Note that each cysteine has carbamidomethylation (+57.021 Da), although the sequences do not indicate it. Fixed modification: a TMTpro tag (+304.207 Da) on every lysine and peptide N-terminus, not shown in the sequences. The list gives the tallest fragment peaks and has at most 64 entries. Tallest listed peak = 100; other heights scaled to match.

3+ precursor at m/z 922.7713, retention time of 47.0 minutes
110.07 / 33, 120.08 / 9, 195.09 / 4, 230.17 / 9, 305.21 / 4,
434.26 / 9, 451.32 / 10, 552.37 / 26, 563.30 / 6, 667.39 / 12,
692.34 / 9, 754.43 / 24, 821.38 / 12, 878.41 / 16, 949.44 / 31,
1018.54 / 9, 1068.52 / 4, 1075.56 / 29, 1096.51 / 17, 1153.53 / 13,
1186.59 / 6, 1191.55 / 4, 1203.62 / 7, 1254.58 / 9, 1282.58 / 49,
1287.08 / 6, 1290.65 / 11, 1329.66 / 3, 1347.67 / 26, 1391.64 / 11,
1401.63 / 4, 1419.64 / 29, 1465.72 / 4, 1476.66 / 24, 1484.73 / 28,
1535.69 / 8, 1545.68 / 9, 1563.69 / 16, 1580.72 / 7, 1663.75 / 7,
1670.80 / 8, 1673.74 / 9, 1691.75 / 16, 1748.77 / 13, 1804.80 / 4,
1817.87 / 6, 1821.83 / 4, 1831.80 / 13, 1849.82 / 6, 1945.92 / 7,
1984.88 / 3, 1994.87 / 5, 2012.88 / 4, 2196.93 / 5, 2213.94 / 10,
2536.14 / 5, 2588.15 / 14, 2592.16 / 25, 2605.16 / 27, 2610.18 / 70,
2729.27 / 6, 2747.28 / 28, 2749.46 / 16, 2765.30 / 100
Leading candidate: EEEEGAFGEHGSQGTYSDTK (0.99)
PTMs: only the fixed ones
Elemental formula: C105[13C]14H178N26[15N]4O45
Error: +0.3 ppm
Bond coverage: 19 of 19
Source protein: Microtubule-associated protein 2 (Map2, P15146)
Fragment ions: 451.32 -> y1; 552.37 -> y2; 667.39 -> y3; 754.43 -> y4; 1018.54 -> y6; 1075.56 -> y7; 1203.62 -> y8; 1290.65 -> y9; 1347.67 -> y10; 1484.73 -> y11; 1670.80 -> y13; 1817.87 -> y14; 1945.92 -> y16; 434.26 -> b1; 563.30 -> b2; 692.34 -> b3; 821.38 -> b4; 878.41 -> b5; 949.44 -> b6; 1096.51 -> b7; 1153.53 -> b8; 1282.58 -> b9; 1419.64 -> b10; 1476.66 -> b11; 1563.69 -> b12; 1691.75 -> b13; 1748.77 -> b14; 1849.82 -> b15; 2012.88 -> b16; 1186.59 -> y8-NH3; 1329.66 -> y10-H2O; 1401.63 -> b10-H2O; 1545.68 -> b12-H2O; 1673.74 -> b13-H2O; 1831.80 -> b15-H2O; 1994.87 -> b16-H2O; 2196.93 -> b18-H2O; 1068.52 -> a7; 1254.58 -> a9; 1391.64 -> a10; 1535.69 -> a12; 1663.75 -> a13; 1821.83 -> a15; 1984.88 -> a16; 195.09 -> internal HG; 110.07 -> imm(H); 120.08 -> imm(F); 305.21 -> whole tag

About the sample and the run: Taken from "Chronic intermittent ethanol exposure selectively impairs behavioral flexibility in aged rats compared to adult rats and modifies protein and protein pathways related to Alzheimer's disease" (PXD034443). The biological material was derived from Rattus norvegicus. The sample: material: hippocampus; time: young adult (8 weeks old at start); tmt mix: ethanol gavage and water gavage rats; fraction: 3. Digest: trypsin. MS instrument: Q Exactive HF.